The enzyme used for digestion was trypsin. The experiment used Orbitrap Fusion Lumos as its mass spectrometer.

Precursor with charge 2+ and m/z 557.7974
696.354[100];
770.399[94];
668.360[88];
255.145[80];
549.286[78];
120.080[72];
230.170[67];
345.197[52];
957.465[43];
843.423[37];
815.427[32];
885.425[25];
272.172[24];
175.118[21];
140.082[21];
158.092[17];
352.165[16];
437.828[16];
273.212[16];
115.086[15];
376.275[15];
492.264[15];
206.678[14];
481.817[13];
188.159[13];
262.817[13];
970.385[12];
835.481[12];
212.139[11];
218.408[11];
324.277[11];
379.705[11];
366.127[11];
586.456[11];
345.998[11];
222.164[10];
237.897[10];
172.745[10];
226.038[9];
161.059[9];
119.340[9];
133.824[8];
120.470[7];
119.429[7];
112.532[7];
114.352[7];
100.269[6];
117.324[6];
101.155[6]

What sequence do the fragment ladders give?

The 2+ precursor at m/z 557.7974 corresponds to a neutral mass of 1113.580 Da.

y ladder (C-terminus first), start = water + proton (19.018):
y1 175.118: +156.100 = R
y2 272.172: +97.054 = P
y 770.399: +498.227 = a gap of unknown composition
From: last y ion; to: whole peptide (MH+); difference: 344.19 = D with the terminal +229.16

b ions, from the N-terminus, starting at a proton (1.007):
b1 345.197: +344.190 = D with the terminal +229.16
b2 492.264: +147.067 = F
b3 549.286: +57.022 = G
b4 696.354: +147.068 = F
b5 843.423: +147.069 = F
MH+ - H2O - last b ion: 253.15 = a gap that fits P + R (order open)

[TMT6plex]-DFGFFPR matches; calculated mass 1113.581 Da.

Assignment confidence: secure
Assignments:
| m/z | ion |
|---|---|
| 120.080 | immonium F |
| 158.092 | y1-NH3 |
| 175.118 | y1 |
| 230.170 | intact tag |
| 255.145 | y2-NH3 |
| 272.172 | y2 |
| 345.197 | b1 |
| 352.165 | FGF internal |
| 492.264 | b2 |
| 549.286 | b3 |
| 668.360 | a4 |
| 696.354 | b4 |
| 770.399 | y6 |
| 815.427 | a5 |
| 843.423 | b5 |